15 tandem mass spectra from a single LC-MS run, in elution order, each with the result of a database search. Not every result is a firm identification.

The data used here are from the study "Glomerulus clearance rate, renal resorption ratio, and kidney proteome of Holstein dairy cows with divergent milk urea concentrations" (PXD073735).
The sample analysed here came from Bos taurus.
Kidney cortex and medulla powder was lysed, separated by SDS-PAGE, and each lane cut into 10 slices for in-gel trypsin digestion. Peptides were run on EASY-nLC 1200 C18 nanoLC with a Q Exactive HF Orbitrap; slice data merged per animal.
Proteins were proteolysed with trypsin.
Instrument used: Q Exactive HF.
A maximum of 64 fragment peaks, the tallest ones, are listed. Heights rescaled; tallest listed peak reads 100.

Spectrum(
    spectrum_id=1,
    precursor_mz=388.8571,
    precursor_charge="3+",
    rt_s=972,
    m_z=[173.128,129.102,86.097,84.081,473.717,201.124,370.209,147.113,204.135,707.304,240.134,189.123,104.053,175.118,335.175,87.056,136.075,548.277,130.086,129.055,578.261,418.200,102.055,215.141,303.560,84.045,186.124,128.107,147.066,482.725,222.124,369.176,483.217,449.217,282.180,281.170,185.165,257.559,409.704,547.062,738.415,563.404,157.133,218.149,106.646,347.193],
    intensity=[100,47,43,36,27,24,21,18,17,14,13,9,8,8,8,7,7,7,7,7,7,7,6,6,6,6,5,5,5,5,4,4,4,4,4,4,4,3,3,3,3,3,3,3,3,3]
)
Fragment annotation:
y1 +K 147.11
y2 +G 204.14
y3 +M 335.18
y4 +N 449.22
y5 +E 578.26
y6 +E 707.30
y7^2+ +K 418.20
y8^2+ +E 482.73
b2 +SI 201.12
y1-18 129.10
y1-17 130.09
y2-18 186.12
y8-18^2+ 473.72
a2 173.13
Imm-E-18 84.05
Imm-K-17 84.08
Imm-L/I 86.10
Imm-N 87.06
Imm-E 102.06
Imm-M 104.05
Sequence: SIEKEENMGK (high)
Modified residues: none
Monoisotopic mass: 1163.5492 Da
Precursor neutral mass: 1163.549 Da
Order taken from the database: S1-I2

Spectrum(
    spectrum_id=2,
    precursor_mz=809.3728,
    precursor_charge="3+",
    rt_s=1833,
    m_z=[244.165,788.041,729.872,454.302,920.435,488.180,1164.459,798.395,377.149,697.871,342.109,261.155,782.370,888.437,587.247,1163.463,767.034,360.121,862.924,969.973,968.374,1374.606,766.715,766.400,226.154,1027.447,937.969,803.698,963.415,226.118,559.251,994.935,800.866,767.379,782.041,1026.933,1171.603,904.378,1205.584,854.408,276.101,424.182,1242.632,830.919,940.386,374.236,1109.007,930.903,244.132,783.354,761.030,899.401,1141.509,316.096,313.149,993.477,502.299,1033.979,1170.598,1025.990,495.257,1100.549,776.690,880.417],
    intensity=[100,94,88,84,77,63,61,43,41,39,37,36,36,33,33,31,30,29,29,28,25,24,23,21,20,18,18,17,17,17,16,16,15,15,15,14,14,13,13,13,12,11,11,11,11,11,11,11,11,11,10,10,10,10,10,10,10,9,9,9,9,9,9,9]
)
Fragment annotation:
y2 +NK 261.16
y3 +L 374.24
y4 +Q 502.30
y10 1205.58
y12^2+ +PR 729.87
y13^2+ +H 798.40
y14^2+ +E 862.92
y15^2+ +D 920.44
y16^2+ +V 969.97
b3 +(pyro)-QTM(ox) 360.12
b4 +Q 488.18
b5 +V 587.25
b8 +DEH 968.37
b17^2+ 1026.93
y2-17 244.13
y12-64^2+ 697.87
y13-64^2+ 766.40
y14-64^2+ 830.92
y14-17^2+ 854.41
y15-64^2+ 888.44
y16-64^2+ 937.97
b3-18 342.11
b4-64 424.18
b8-64 904.38
a5 559.25
a8 940.39
p-64^3+ 788.04
p-17^3+ 803.70
TM(ox)Q internal 377.15
Sequence: (pyro)-QTM(ox)QVDEHPRPQTTM(ox)EQLNK (high)
Modified residues: cyclisation to pyroglutamate on the N-terminus, oxidation on M3 and oxidation on M15
Monoisotopic mass: 2425.1002 Da
Precursor neutral mass: 2425.097 Da
Order taken from the database: Q1-M3, P9-R10, P11-E16, N19-K20

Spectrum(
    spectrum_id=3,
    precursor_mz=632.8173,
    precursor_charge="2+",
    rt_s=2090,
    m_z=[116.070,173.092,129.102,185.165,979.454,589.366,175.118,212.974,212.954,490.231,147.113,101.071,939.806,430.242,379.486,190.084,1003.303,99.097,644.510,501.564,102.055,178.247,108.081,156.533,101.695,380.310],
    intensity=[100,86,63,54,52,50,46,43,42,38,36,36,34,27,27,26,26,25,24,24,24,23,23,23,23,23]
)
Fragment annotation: -
Sequence: no reliable match
Precursor neutral mass: 1263.620 Da

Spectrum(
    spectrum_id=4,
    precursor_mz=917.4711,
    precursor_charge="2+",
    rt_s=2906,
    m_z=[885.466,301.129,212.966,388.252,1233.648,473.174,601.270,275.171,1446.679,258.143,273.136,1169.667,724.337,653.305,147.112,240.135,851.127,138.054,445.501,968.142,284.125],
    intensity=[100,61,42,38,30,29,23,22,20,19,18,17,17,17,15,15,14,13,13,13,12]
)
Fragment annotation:
y1 +K 147.11
y2 +Q 275.17
y3 +I 388.25
y12 1233.65
b2 +HY 301.13
b4 +GD 473.17
b5 +K 601.27
b14 1446.68
y2-17 258.14
y12-64 1169.67
a2 273.14
p-64^2+ 885.47
Sequence: HYGDKPVGM(ox)GGAFIIQK (fairly high)
Modified residues: oxidation on M9
Monoisotopic mass: 1832.9243 Da
Precursor neutral mass: 1832.928 Da
Order taken from the database: H1-Y2, G3-D4, P6-I14

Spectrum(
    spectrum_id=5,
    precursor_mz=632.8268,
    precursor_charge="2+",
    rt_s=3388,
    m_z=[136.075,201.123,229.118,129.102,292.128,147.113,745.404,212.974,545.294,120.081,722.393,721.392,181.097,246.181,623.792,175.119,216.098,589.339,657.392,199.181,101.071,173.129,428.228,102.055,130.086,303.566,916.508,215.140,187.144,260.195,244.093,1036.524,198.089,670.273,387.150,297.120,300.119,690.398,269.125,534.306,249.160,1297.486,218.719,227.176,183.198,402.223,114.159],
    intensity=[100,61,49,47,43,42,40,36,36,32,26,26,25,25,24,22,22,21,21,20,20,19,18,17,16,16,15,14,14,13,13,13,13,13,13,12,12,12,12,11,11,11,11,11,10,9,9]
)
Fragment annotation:
y1 +K 147.11
y2 +V 246.18
y5 +PSD 545.29
y7 +LS 745.40
y9 +YQ 1036.52
b2 +DL 229.12
y1-18 129.10
y1-17 130.09
y8-18^2+ 428.23
a2 201.12
PSD internal 300.12
SPSD internal 387.15
Imm-Q 101.07
Imm-Y 136.08
Sequence: DLYQLSPSDVK (medium)
Precursor neutral mass: 1263.639 Da

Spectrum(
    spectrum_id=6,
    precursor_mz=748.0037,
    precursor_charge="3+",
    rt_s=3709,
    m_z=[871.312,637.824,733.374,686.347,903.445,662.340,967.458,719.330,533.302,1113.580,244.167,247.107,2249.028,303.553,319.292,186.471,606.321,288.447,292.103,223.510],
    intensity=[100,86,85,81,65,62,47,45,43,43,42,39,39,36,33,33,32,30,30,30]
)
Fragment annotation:
y5 533.30
y6 +E 662.34
y7 +A 733.37
y9 +SM(ox) 967.46
y12^2+ +PPI 637.82
y13^2+ +P 686.35
b6 871.31
y9-64 903.45
y11-64 1113.58
Sequence: YVEC(pam)C(pam)MPPPISM(ox)AETSAVR (fairly high)
Modified residues: propionamide on C4, propionamide on C5 and oxidation on M12
Monoisotopic mass: 2240.9938 Da
Precursor neutral mass: 2240.989 Da
Order taken from the database: Y1-M6, P8-I10, S11-M12, T15-R19

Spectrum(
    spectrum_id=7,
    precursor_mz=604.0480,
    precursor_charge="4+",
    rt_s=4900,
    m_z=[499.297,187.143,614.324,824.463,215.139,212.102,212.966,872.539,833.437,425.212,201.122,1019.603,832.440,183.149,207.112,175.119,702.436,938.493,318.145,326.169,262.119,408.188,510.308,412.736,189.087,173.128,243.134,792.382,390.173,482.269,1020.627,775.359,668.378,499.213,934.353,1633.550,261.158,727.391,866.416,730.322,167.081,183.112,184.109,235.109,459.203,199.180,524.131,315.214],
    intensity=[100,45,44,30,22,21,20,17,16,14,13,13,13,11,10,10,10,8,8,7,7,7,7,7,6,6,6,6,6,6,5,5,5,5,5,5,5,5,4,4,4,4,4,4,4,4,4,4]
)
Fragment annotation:
y1 +R 175.12
y4 +PNL 499.30
y5 +D 614.32
y7 +PI 824.46
y7^2+ 412.74
y8 +N 938.49
b2 +TL 215.14
y4-17 482.27
a2 187.14
NP-28 internal 184.11
NP internal 212.10
LF internal 261.16
FN internal 262.12
PID internal 326.17
NPNV internal 425.21
Sequence: TLFNQWM(ox)NNPNVNPIDPNLR (fairly high)
Modified residues: oxidation on M7
Monoisotopic mass: 2412.1645 Da
Precursor neutral mass: 2412.163 Da
Order taken from the database: T1-L2, F3-V12, P14-I15, P17-L19

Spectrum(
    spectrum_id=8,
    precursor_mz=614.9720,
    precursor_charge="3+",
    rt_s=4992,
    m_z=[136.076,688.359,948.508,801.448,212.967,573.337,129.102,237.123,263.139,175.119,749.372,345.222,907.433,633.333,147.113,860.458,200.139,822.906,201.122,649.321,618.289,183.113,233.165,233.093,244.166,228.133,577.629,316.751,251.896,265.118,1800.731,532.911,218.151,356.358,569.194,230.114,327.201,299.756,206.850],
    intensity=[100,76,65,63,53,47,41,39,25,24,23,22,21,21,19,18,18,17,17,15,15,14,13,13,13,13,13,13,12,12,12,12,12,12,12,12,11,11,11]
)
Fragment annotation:
y1 +R 175.12
y3 +LG 345.22
y5 +VE 573.34
y6 +D 688.36
y7 +L 801.45
y8 +F 948.51
b2 +QV 228.13
b3 +V 327.20
b6 +SGM(ox) 618.29
a2 200.14
Imm-Y 136.08
Sequence: QVVSGM(ox)NYFLDVELGR (high)
Modified residues: oxidation on M6
Monoisotopic mass: 1841.8982 Da
Precursor neutral mass: 1841.894 Da
Order taken from the database: Q1-V2, S4-M6, N7-Y8, V12-E13, L14-G15

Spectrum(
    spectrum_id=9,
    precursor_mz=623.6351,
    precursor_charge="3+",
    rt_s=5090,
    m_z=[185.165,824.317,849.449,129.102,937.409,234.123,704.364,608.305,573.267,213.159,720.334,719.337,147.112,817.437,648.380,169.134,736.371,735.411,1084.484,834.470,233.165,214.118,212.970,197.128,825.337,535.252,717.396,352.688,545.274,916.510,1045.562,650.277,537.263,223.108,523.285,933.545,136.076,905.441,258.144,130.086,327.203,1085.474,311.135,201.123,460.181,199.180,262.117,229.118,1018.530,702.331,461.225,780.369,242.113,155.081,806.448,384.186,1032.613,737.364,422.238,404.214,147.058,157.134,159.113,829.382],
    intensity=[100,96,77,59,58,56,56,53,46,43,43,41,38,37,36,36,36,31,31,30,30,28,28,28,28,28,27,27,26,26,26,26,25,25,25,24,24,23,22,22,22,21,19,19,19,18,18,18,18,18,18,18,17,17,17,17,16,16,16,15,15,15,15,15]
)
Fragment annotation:
y1 +K 147.11
y3 +QE 404.21
y4 +M 535.25
y5 +D 650.28
y6 +C(pam) 824.32
y7 +L 937.41
y8 +F 1084.48
b2 +VL 213.16
b10 1045.56
y1-18 129.10
y1-17 130.09
y2-18 258.14
b6-18 523.29
a2 185.17
PGS internal 242.11
PGSSM internal 460.18
PGSSML internal 573.27
Sequence: VLPGSSMLFLC(pam)DMQEK (high)
Modified residues: propionamide on C11
Monoisotopic mass: 1867.8882 Da
Precursor neutral mass: 1867.883 Da
Order taken from the database: V1-L2, P3-L8, Q14-E15

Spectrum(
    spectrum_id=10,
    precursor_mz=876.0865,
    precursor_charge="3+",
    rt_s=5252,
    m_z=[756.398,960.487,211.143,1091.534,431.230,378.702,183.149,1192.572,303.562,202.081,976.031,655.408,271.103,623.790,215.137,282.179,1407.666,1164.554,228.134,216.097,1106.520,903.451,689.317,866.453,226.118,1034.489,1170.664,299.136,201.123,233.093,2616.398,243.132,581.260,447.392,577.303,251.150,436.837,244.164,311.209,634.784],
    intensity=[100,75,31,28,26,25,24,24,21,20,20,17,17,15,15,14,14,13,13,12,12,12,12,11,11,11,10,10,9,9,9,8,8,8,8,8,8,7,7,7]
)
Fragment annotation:
y6 756.40
y6^2+ 378.70
y8 +GF 960.49
y9 +M 1091.53
y10 +T 1192.57
y12 +SQ 1407.67
b2 +NS 202.08
b10 1106.52
b3-18 271.10
SL internal 201.12
SQ internal 216.10
PQ internal 226.12
VQ internal 228.13
TM internal 233.09
Sequence: NSSLSEFVQNLSQTMGFPQDQIR (fairly high)
Modified residues: none
Monoisotopic mass: 2625.2493 Da
Precursor neutral mass: 2625.238 Da
Order taken from the database: N1-S2, S3-N10, S12-Q13, G16-F17, P18-R23

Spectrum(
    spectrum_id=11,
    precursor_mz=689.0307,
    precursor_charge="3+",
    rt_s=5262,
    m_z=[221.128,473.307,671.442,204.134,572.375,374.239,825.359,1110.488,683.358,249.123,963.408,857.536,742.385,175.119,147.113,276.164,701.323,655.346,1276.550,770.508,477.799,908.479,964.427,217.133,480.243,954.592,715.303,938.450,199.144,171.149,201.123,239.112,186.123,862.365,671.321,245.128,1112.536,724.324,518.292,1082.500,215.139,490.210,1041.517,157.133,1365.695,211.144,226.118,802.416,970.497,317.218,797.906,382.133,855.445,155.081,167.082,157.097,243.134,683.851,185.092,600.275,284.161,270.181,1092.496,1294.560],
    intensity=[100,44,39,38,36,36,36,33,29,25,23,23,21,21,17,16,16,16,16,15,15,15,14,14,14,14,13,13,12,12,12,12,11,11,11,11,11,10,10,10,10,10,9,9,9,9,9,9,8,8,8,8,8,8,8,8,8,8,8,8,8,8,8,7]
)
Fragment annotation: -
Sequence: none found
Precursor neutral mass: 2064.070 Da

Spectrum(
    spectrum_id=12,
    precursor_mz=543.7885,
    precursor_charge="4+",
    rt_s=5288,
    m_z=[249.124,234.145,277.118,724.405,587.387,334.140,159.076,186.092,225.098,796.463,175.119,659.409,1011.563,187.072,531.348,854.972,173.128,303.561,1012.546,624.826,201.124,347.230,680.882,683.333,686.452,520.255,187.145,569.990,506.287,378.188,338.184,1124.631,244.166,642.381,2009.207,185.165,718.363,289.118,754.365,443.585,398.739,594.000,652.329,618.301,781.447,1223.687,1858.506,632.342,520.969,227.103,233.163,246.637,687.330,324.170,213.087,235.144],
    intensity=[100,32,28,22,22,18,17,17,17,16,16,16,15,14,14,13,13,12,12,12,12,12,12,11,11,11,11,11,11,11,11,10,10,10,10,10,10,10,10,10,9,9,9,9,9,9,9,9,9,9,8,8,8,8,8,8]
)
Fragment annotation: -
Sequence: no peptide assigned
Precursor neutral mass: 2171.125 Da
Part of the spectrum fits: FENAFLSHVISQHQALLSK (4+), giving y2 234.15, b2 277.12, y3 347.23, y5 531.35, y6 659.41, y7 796.46, y9 1011.56

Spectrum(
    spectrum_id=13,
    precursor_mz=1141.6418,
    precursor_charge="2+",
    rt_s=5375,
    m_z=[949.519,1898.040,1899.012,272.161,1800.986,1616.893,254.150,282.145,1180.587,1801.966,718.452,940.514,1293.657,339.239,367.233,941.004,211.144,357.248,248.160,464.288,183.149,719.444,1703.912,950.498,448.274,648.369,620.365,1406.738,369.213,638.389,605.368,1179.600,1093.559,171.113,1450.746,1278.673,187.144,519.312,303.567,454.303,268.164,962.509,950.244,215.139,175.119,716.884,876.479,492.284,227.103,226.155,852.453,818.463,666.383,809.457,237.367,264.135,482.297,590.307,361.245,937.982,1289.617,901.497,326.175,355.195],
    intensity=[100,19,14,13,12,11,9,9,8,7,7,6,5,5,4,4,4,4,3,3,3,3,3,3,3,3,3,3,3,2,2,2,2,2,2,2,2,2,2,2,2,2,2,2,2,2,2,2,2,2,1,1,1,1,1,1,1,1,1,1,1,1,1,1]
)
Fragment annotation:
y2 +TK 248.16
y3 +L 361.25
y4 +S 448.27
y5 +A 519.31
y6 +T 620.37
y9 +NEV 962.51
y10 +M 1093.56
y11 +S 1180.59
y12 +L 1293.66
y13 +L 1406.74
y15 +PL 1616.89
y16 +S 1703.91
y16^2+ 852.45
y17 +P 1800.99
y18 +P 1898.04
y18^2+ 949.52
b2 +LG 171.11
b3 +T 272.16
b5 +LP 482.30
b7 +PS 666.38
y18-18^2+ 940.51
y18-17^2+ 941.00
b3-18 254.15
b4-18 367.23
b5-18 464.29
b7-18 648.37
a5 454.30
a7 638.39
LP-28 internal 183.15
TL-28 internal 187.14
LP internal 211.14
TL internal 215.14
PPS-18 internal 264.14
PPS internal 282.15
GTLP internal 369.21
PPSPL internal 492.28
PPSPLL internal 605.37
Sequence: LGTLPPSPLLLSMNEVTASLTK (high)
Modified residues: none
Monoisotopic mass: 2281.2603 Da
Precursor neutral mass: 2281.269 Da
Order taken from the database: L1-G2, P8-L9, N14-V16, T21-K22

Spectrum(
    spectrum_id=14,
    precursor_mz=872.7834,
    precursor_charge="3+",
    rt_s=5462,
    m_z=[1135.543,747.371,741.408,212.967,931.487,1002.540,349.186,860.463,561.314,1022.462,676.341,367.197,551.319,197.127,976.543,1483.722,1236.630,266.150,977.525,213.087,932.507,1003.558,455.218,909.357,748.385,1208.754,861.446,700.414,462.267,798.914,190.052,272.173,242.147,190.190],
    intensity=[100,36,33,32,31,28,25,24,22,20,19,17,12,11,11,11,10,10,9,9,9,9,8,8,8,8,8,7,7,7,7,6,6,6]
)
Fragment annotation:
y4 561.31
y5 +D 676.34
y6 +A 747.37
y7 +L 860.46
y8 +A 931.49
y9 +A 1002.54
y14^2+ 741.41
b1 +(ac)-M(ox) 190.05
b9 1022.46
b10 +L 1135.54
b14-18 1483.72
b15-18^2+ 798.91
DP internal 213.09
PPA internal 266.15
PPAT internal 367.20
PPATLA internal 551.32
Sequence: (ac)-M(ox)DPEGLAHLLPPATLAALADSWLR (fairly high)
Modified residues: acetylation on the N-terminus and oxidation on M1
Monoisotopic mass: 2615.3418 Da
Precursor neutral mass: 2615.328 Da
Order taken from the database: D2-L9, P11-L15, S21-R24

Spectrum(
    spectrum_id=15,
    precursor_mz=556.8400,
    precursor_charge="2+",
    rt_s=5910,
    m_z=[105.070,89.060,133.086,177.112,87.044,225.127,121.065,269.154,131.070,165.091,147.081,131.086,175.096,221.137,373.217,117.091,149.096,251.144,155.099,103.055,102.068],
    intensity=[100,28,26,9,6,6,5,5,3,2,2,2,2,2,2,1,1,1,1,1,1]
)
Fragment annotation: -
Sequence: unidentified
Precursor neutral mass: 1111.665 Da